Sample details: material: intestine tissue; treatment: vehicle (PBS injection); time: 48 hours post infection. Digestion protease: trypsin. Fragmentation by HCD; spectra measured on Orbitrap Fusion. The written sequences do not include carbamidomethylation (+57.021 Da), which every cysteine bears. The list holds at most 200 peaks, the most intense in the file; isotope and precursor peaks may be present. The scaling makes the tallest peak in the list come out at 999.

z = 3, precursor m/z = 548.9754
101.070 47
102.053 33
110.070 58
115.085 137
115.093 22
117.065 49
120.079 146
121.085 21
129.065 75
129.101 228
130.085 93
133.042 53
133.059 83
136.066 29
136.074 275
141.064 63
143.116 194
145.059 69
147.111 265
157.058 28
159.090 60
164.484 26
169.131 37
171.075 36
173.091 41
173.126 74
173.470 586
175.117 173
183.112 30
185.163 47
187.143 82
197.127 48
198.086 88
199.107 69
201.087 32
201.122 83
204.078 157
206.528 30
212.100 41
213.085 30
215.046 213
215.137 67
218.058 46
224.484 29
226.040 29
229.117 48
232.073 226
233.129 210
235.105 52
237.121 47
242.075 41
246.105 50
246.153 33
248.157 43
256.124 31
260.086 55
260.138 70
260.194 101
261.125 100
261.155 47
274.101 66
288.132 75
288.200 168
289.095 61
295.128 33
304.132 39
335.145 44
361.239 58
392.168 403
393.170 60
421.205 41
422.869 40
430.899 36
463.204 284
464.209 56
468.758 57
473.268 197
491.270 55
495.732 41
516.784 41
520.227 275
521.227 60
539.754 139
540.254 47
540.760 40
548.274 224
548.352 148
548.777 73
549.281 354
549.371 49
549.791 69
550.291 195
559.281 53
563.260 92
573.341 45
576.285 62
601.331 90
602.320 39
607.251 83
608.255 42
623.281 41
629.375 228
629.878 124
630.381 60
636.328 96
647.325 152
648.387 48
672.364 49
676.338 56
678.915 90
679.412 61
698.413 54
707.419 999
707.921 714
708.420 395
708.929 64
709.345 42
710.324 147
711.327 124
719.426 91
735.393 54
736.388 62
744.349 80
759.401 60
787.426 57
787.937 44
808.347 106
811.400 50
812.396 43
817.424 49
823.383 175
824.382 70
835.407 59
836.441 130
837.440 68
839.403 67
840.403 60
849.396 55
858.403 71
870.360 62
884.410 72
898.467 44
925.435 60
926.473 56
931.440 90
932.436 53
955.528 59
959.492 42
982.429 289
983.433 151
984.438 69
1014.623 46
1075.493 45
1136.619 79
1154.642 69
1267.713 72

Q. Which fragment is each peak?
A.
147.111,y1
260.194,y2
361.239,y3
648.387,y6
719.426,y7
1014.623,y10
629.375,y12²⁺
678.915,y13²⁺
707.419,y14²⁺
787.426,y15²⁺
232.073,b2
289.095,b3
926.473,b9
129.101,y1-H2O
130.085,y1-NH3
698.413,y14-H2O²⁺
710.324,b7-H2O
204.078,a2
133.042,imm(C(cam))
629.878,y12²⁺ isotope
630.381,y12²⁺ 2nd isotope
679.412,y13²⁺ isotope
707.921,y14²⁺ isotope
708.420,y14²⁺ 2nd isotope
711.327,b7-H2O isotope

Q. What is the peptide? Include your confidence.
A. ACGVSRPVVATSVTIK
Confidence: 99%
Other possibilities: none close

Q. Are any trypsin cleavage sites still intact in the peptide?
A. Zero.